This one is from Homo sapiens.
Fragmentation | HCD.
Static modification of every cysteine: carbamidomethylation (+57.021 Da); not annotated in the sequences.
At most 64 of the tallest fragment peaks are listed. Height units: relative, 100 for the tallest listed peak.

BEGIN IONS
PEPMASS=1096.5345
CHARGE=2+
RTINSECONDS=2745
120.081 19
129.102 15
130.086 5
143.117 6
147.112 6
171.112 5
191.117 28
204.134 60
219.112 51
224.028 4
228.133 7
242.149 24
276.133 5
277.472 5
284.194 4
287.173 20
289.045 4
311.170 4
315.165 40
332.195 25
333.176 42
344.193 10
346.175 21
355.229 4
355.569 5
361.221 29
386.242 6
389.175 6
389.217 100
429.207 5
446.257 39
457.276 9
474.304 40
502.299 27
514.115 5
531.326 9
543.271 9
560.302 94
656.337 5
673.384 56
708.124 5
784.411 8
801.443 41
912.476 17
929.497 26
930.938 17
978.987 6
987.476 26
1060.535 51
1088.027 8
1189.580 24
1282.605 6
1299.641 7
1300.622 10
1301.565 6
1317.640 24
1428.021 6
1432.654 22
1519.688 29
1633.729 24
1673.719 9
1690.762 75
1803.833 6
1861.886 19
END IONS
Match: AFIGIGNSDQEMQQLNLEGK [almost certain]
Theoretical neutral mass: 2191.0579 Da | Mass error: -1.6 ppm | Share of listed intensity explained: 87% | Bonds covered: 17 of 19 | Neutral mass: 2191.054 Da
Fragment assignments:
- 147.11: y1
- 204.13: y2
- 333.18: y3
- 446.26: y4
- 560.30: y5
- 673.38: y6
- 801.44: y7
- 929.50: y8
- 1060.54: y9
- 1189.58: y10
- 1317.64: y11
- 1432.65: y12
- 1633.73: y14
- 1690.76: y15
- 1803.83: y16
- 930.94: y17(2+)
- 987.48: y18(2+)
- 219.11: b2
- 332.20: b3
- 389.22: b4
- 502.30: b5
- 1519.69: b14
- 129.10: y1-18
- 130.09: y1-17
- 315.17: y3-18
- 543.27: y5-17
- 784.41: y7-17
- 912.48: y8-17
- 1299.64: y11-18
- 1300.62: y11-17
- 1673.72: y15-17
- 656.34: b7-17
- 191.12: a2
- 361.22: a4
- 474.30: a5
- 1088.03: prec-17(2+)
- 143.12: internal-IG-28
- 171.11: internal-IG
- 228.13: internal-LN
- 242.15: internal-QL
- 284.19: internal-IGI
- 120.08: F immonium